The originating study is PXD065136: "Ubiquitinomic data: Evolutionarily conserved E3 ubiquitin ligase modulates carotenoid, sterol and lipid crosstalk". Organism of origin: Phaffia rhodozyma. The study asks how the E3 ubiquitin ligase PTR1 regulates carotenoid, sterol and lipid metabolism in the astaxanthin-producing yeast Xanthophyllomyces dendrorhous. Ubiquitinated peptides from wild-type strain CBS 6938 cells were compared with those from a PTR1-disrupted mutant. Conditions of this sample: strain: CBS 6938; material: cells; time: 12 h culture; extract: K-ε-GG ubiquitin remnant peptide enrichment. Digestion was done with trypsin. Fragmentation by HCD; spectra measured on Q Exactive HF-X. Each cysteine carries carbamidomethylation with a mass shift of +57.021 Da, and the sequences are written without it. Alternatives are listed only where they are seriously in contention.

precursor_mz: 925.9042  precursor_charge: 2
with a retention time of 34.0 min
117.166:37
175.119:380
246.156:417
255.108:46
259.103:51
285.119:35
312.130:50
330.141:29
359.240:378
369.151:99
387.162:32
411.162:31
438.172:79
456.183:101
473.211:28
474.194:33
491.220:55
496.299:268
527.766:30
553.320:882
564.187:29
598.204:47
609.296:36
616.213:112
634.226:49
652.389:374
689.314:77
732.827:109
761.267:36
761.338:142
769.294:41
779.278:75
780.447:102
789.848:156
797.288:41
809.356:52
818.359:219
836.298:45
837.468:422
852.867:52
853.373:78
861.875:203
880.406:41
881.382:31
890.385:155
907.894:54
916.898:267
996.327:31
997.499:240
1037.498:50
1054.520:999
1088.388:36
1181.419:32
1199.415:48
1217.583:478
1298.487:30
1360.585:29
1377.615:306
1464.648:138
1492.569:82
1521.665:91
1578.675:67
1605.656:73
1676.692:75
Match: AGSGGGSCYGCGQVGHLAR [99%]
Elemental formula: C73H115N27O26S2
Calculated mass: 1849.7948 Da
Explained intensity: 94%
Cleavages seen: 18 of 18
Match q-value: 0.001
From protein: Zinc knuckle domain protein (A0A0F7SHP6)
Protein positions: 134-152
Peptide ends: one end was not made by the enzyme
Peak assignments:
y10+ 1054.520
y5+ 553.320
y11+ 1217.583
y8+ 837.468
y2+ 246.156
y1+ 175.119
y3+ 359.240
y6+ 652.389
y12+ 1377.615
y4+ 496.299
precursor-H2O++ 916.898
y9+ 997.499
y16++ 818.359
y17++ 861.875
y15++ 789.848
y18++ 890.385
y14++ 761.338
y13+ 1464.648
b8-H2O+ 616.213
y13++ 732.827
y7+ 780.447
b7-H2O+ 456.183
b6-H2O+ 369.151
y14+ 1521.665
b16+ 1492.569
y17-H2O++ isotope 853.373
y12++ 689.314
b18+ 1676.692
b9-H2O+ 779.278
b17+ 1605.656
y16-H2O++ 809.356
y17-H2O++ 852.867
int. GSGG 259.103
y10-NH3+ 1037.498
b5-H2O+ 312.130
b8+ 634.226
b13+ 1199.415
b4-H2O+ 255.108
b10-H2O+ 836.298
b9+ 797.288
a9+ 769.294
y11++ 609.296
b7+ 474.194
b6+ 387.162
b13-H2O+ 1181.419
b11-H2O+ 996.327
y18-H2O++ 881.382
y10++ 527.766
b14+ 1298.487
b5+ 330.141
y12-NH3+ 1360.585